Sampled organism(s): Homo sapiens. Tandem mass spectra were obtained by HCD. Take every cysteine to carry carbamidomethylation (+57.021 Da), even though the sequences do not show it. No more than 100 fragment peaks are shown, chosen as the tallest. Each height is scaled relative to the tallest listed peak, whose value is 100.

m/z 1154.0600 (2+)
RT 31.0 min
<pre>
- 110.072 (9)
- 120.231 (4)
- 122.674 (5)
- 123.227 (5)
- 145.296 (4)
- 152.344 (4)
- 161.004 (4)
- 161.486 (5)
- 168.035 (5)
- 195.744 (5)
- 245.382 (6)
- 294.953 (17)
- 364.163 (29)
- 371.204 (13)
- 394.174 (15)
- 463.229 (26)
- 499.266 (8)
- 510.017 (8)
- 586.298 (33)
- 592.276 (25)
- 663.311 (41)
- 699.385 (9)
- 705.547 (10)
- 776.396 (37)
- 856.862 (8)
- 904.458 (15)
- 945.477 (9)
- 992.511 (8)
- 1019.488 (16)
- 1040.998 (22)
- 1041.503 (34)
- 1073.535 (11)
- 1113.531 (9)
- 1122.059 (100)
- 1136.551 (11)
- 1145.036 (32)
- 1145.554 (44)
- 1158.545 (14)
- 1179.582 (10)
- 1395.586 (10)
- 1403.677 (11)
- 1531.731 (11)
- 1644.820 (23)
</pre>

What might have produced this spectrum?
{"PEHVEALQDQSQVM(ox)LSQHSK": 0.99}

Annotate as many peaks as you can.
1122.059 (prec-64^2) | 1145.554 (prec-17^2) | 663.311 (b6) | 776.396 (b7) | 1041.503 (y18^2 isotope) | 586.298 (y5) | 1145.036 (prec-18^2) | 364.163 (b3) | 463.229 (b4) | 592.276 (b5) | 1644.820 (y14) | 1040.998 (y18^2) | 1019.488 (b9) | 904.458 (b8) | 371.204 (y3) | 1403.677 (y12) | 1531.731 (y13) | 1073.535 (y9) | 110.072 (imm(H)) | 699.385 (y6) | 945.477 (y8) | 499.266 (y4)

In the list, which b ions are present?
b3, b4, b5, b6, b7, b8 and b9.

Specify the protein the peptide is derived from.
Photoreceptor-specific nuclear receptor (NR2E3, Q9Y5X4), residues 339 to 358.

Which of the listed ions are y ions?
y3, y4, y5, y6, y8, y9, y12, y13, y14 and y18.

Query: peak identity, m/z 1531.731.
That's y13 at m/z 1531.731, in other words the last 13 residues (QDQSQVMLSQHSK), charge 1+.